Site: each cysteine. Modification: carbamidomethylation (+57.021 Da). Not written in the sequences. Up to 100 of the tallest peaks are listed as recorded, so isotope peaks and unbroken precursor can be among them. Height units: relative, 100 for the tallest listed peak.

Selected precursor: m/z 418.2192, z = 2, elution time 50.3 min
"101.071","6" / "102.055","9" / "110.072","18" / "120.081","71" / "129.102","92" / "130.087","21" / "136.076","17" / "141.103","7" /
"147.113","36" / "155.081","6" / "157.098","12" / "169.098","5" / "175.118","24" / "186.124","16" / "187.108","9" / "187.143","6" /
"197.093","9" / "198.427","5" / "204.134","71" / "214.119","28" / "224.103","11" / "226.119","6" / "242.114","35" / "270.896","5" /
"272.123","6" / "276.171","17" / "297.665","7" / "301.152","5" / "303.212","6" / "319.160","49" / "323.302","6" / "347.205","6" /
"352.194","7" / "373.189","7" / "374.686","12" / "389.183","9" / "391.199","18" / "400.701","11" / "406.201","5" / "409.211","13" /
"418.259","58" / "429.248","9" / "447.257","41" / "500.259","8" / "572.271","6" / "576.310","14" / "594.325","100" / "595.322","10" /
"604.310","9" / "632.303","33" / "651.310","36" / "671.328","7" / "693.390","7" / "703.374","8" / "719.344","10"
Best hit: [+27.9949]-NVFKDGK
Probability correct: 90%
Could also be: none in contention
PTMs: formylation on the N-terminus | Calculated mass: 834.4236 Da | Precursor mass error: +0.3 ppm | Intensity explained: 68% | Cleavages seen: 6 of 6 | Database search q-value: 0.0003 | Residues the ladder does not order: none
Annotation: 147.113 (y1) | 204.134 (y2) | 319.160 (y3) | 447.257 (y4) | 594.325 (y5) | 297.665 (y5++) | 693.390 (y6) | 347.205 (y6++) | 242.114 (b2) | 389.183 (b3) | 632.303 (b5) | 129.102 (y1-H2O) | 130.087 (y1-NH3) | 186.124 (y2-H2O) | 187.108 (y2-NH3) | 301.152 (y3-H2O) | 429.248 (y4-H2O) | 576.310 (y5-H2O) | 224.103 (b2-H2O) | 214.119 (a2) | 604.310 (a5) | 409.211 (p-H2O++) | 276.171 (internal-FK) | 391.199 (internal-FKD) | 120.081 (imm F)

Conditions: In terms of species, the sample is from Saccharomyces cerevisiae. Sample conditions: material: mitochondria. The digestion used trypsin. The mass spectrometer was Orbitrap Exploris 480.